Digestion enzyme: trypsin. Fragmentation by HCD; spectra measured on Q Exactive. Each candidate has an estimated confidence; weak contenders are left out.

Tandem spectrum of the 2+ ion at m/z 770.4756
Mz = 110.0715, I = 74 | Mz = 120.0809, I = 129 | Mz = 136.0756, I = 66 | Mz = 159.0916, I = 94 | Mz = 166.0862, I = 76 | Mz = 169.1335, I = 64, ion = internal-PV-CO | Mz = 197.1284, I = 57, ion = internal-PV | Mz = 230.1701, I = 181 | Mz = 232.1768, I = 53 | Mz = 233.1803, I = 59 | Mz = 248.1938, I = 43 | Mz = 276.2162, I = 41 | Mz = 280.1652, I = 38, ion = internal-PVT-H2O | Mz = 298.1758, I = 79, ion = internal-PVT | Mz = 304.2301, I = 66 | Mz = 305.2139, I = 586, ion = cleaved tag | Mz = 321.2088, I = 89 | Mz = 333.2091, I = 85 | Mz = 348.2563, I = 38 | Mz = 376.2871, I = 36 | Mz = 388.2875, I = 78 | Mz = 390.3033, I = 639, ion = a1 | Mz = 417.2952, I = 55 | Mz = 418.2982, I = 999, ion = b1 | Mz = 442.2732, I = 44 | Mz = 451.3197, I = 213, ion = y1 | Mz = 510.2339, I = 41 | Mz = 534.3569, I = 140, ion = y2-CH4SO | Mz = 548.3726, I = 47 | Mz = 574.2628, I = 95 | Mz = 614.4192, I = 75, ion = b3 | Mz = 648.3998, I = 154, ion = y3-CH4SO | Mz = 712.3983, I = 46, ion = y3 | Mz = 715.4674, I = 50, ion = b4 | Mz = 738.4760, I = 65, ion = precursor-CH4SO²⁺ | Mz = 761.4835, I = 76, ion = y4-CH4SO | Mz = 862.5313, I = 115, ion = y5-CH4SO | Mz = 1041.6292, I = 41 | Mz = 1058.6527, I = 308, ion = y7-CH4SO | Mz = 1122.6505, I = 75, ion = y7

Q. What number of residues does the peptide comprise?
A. 8 residues.

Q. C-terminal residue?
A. K, lysine.

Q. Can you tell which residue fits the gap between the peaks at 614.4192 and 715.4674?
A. The spacing of 101.0482 matches threonine (T), whose residue mass is 101.0477.

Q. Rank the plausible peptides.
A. (+304.21)-IPVTLNM(+15.99)K(+304.21)
Conf.: near certain, 99%

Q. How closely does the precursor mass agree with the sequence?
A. Taking 770.4748 as the calculated m/z, the error equals +1.0 ppm.

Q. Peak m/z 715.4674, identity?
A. m/z 715.4674 is labelled b4, which refers to the first 4 residues (IPVT), charge 1+.